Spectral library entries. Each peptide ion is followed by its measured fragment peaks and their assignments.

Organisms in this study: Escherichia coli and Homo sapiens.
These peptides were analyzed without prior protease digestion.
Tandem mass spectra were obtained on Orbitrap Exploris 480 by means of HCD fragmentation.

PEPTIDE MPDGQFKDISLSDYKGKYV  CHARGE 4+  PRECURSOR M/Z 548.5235
• 1159.5992|10 = y10
• 988.4749|13
• 981.9894|10 = y17(2+)
• 959.4843|31 = y8
• 924.4696|8
• 906.4794|8
• 901.4412|9
• 891.4330|9
• 872.4504|12 = y7
• 842.4053|16
• 788.3482|10
• 757.4241|12 = y6
• 687.3491|23 = y18(3+)
• 679.3428|8
• 654.9985|11 = y17(3+)
• 652.3121|8
• 594.3672|15
• 580.3041|8 = y10(2+)
• 537.2856|10
• 519.5369|53
• 519.2888|51
• 516.0135|14 = y18(4+)+i
• 515.7659|16 = y18(4+)
• 477.2848|8 = internal YKGK
• 466.2681|16 = y4
• 435.3330|20
• 398.1667|14 = internal PDGQ
• 394.6810|10
• 379.2154|27 = y6(2+)
• 281.1497|19 = y2
• 213.0869|14
• 201.1241|25
• 186.1238|11
• 185.0922|10
• 173.1283|19
• 136.0759|56 = immonium Y
• 129.1024|100
• 120.0809|35 = immonium F
• 118.0863|10 = y1
• 110.0713|23
Match probability: 99%

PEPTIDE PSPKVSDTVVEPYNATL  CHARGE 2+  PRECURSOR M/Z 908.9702
• 1400.7064|11 = b13+i
• 1399.7152|10 = b13
• 1139.5947|100 = b11
• 1121.5854|12 = b11-H2O
• 1010.5519|43 = b10
• 955.5095|31
• 911.4816|33 = b9
• 893.4747|10 = b9-H2O
• 826.4681|18
• 812.4141|14 = b8
• 807.3904|10 = y7
• 792.9001|12 = b15(2+)
• 727.4007|16
• 711.3679|10 = b7
• 678.3458|50 = y6
• 661.3248|13 = y6-NH3
• 660.3380|12 = y6-H2O
• 575.2437|7
• 557.2356|13
• 547.2504|15 = internal PYNAT
• 530.2289|7
• 529.2400|10
• 509.3089|14 = b5
• 502.2408|7
• 447.2014|7
• 446.2036|31 = internal PYNA
• 418.2198|7
• 410.2398|7 = b4
• 400.2194|7 = y4-H2O
• 375.1664|42 = internal PYN
• 261.1234|13 = internal PY
• 233.1488|19 = y2
• 233.1262|10 = internal PY-CO
• 226.1550|17 = internal PK
• 186.0874|9 = internal NA
• 185.0923|9 = b2
• 173.0920|8 = internal AT
• 157.0969|7 = a2
• 136.0758|9 = immonium Y
• 129.1023|17
Match probability: 99%